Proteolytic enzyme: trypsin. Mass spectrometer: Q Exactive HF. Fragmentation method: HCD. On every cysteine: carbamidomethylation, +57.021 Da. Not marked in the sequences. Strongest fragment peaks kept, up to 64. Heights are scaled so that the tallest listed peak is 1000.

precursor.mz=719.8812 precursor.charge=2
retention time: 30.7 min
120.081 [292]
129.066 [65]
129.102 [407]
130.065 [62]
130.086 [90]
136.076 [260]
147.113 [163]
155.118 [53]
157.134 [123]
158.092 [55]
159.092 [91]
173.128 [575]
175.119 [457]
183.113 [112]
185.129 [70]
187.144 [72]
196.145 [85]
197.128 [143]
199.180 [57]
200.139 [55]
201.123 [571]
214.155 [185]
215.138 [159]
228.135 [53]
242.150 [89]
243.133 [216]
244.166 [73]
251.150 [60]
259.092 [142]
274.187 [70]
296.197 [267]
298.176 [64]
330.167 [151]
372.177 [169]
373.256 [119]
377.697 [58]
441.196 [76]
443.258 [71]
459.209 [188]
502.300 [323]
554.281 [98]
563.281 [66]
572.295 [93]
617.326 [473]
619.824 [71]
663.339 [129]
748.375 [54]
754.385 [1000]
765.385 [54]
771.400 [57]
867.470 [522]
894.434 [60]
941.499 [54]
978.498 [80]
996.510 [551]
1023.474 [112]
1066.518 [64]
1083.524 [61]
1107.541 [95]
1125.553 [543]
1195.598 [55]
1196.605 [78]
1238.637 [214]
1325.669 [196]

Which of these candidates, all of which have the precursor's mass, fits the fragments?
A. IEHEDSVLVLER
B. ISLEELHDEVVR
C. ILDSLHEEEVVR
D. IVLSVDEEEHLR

B = ISLEELHDEVVR. For the b and y ions, the match counts are 5 for A, 17 for B, 7 for C and 3 for D.

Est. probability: 99%
Fragment matches:
175.119,y1
274.187,y2
373.256,y3
502.300,y4
617.326,y5
754.385,y6
377.697,y6²⁺
867.470,y7
996.510,y8
1125.553,y9
563.281,y9²⁺
1238.637,y10
619.824,y10²⁺
1325.669,y11
663.339,y11²⁺
201.123,b2
572.295,b5
158.092,y1-NH3
978.498,y8-H2O
1107.541,y9-H2O
183.113,b2-H2O
296.197,b3-H2O
554.281,b5-H2O
173.128,a2
215.138,int(LE-CO)
243.133,int(LE)
251.150,int(LH)
259.092,int(EE)
330.167,int(SLE)
372.177,int(LEE)
459.209,int(SLEE)